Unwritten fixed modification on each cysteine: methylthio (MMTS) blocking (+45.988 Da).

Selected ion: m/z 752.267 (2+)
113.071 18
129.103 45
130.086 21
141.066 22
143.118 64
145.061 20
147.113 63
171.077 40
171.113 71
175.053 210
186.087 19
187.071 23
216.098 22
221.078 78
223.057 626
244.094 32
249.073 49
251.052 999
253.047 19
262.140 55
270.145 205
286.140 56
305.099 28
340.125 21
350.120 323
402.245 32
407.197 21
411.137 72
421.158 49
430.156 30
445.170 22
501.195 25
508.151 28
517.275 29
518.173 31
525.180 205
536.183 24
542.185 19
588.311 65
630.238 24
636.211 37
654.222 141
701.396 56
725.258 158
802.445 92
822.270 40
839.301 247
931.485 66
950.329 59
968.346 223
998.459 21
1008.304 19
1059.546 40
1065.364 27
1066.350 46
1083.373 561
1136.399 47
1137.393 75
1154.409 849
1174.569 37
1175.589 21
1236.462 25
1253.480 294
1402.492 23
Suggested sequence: TCVADENAENCDK
Probability: 99%
Molecular formula: C55H90N16O25S4
Intensity explained: 83%
Backbone bonds with an ion: 11 of 12
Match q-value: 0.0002
Protein: Albumin (Alb, P02770)
Location: 76-88
Measured neutral mass: 1502.519 Da
What each peak is: y1-H2O at 129.103 | y1-NH3 at 130.086 | internal-VA-CO at 143.118 | y1 at 147.113 | internal-VA at 171.113 | internal-NA at 186.087 | internal-AD at 187.071 | internal-EN-CO at 216.098 | internal-CV-CO at 221.078 | a2 at 223.057 | internal-EN at 244.094 | internal-CV at 249.073 | b2 at 251.052 | y2 at 262.140 | internal-VAD at 286.140 | b3 at 350.120 | y3 at 411.137 | b4 at 421.158 | internal-ADEN at 430.156 | y4-NH3 at 508.151 | b5-H2O at 518.173 | y4 at 525.180 | b5 at 536.183 | y9^2 at 542.185 | y5-H2O at 636.211 | y5 at 654.222 | y6 at 725.258 | y7-NH3 at 822.270 | y7 at 839.301 | y8-H2O at 950.329 | y8 at 968.346 | y9-H2O at 1065.364 | y9-NH3 at 1066.350 | y9 at 1083.373 | y10-H2O at 1136.399 | y10-NH3 at 1137.393 | y10 at 1154.409 | y11-NH3 at 1236.462 | y11 at 1253.480

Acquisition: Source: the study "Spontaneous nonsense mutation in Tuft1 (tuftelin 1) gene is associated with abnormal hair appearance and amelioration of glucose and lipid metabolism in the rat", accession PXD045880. The sample is from Rattus norvegicus. Sample details: strain: BXH6 recombinant inbred; material: liver; genotype: Tuft1 nonsense mutant. The peptides result from digestion with trypsin. Instrument used: Orbitrap Exploris 480. Fragmentation used: HCD.